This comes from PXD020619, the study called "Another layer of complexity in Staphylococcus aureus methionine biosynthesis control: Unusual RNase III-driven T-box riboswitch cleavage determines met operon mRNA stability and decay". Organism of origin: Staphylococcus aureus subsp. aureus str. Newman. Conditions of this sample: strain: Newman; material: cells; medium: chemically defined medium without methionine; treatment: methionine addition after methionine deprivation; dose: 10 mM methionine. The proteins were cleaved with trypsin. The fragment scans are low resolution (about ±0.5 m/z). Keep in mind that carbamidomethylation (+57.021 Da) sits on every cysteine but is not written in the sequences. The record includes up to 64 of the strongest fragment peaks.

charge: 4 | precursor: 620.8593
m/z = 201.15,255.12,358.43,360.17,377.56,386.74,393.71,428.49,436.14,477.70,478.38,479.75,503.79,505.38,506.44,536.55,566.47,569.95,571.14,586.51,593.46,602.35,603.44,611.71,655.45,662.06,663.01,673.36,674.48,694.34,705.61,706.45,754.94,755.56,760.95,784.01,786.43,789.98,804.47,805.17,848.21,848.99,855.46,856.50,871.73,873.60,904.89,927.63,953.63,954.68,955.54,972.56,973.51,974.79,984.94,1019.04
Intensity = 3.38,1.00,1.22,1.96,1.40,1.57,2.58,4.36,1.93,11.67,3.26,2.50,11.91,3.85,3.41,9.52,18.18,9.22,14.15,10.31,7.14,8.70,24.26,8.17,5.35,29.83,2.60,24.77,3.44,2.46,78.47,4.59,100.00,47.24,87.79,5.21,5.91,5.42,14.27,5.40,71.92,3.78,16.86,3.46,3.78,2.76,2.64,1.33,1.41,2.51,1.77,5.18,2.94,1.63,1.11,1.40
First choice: ISPFDILSVVSALEIILTEHRK
ID confidence: almost certain, 99%
Not ruled out: -
Precursor error: +1.2 ppm | Matched intensity: 74% | Bond coverage: 10 of 21 | Taxon: Staphylococcus aureus
Peak identities:
- b(2), 201.15
- y(13) 3+, 503.79
- y(8) 2+, 505.38
- y(9) 2+, 569.95
- b(11)-H2O 2+, 571.14
- y(16) 3+, 603.44
- b(6)-H2O, 655.45
- y(11) 2+, 662.06
- b(6), 673.36
- b(6) isotope, 674.48
- y(12) 2+, 705.61
- y(13) 2+, 754.94
- y(20) 3+, 760.95
- b(7), 786.43
- y(21) 3+, 789.98
- y(14) 2+, 804.47
- y(15) 2+, 848.21
- b(8)-H2O, 855.46
- b(8)-H2O isotope, 856.50
- b(8), 873.60
- b(9)-H2O, 954.68
- b(9)-H2O isotope, 955.54
- b(9), 972.56
- b(9) isotope, 973.51